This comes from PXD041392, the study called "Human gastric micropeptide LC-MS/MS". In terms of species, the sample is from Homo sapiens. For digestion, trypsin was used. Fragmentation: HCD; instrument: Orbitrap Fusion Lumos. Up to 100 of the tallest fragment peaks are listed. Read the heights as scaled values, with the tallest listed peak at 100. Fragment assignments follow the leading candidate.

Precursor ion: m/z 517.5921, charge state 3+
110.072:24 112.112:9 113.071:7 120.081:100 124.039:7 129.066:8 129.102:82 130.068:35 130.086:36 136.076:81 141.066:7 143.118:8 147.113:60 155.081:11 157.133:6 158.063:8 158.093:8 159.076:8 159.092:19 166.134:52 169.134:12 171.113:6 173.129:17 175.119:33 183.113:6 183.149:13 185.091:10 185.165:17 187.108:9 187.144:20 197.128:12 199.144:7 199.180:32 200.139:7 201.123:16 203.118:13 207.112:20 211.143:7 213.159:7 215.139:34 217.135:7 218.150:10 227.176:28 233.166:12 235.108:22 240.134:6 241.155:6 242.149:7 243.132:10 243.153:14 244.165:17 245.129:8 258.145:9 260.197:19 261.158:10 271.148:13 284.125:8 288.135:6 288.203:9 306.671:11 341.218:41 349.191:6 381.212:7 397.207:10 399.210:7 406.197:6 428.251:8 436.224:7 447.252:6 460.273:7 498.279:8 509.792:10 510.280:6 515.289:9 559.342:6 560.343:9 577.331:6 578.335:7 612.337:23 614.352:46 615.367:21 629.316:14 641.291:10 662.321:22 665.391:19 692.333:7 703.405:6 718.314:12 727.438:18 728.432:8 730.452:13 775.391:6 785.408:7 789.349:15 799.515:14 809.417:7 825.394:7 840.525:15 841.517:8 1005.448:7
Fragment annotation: y1 = 147.113; y2 = 244.165; y3 = 341.218; y3++ = 171.113; y4 = 428.251; y5++ = 258.145; y6 = 612.337; y6++ = 306.671; y7 = 775.391; y9 = 1005.448; b1 = 158.063; b2 = 271.148; y1-H2O = 129.102; y1-NH3 = 130.086; a1 = 130.068; a2 = 243.153; imm. F = 120.081; imm. Y = 136.076
Leading candidate: (+26.02)-MLFKDDYPSSPPK - 90%
Mods: an acetaldehyde adduct on the N-terminus
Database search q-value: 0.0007
Observed mass: 1549.754 Da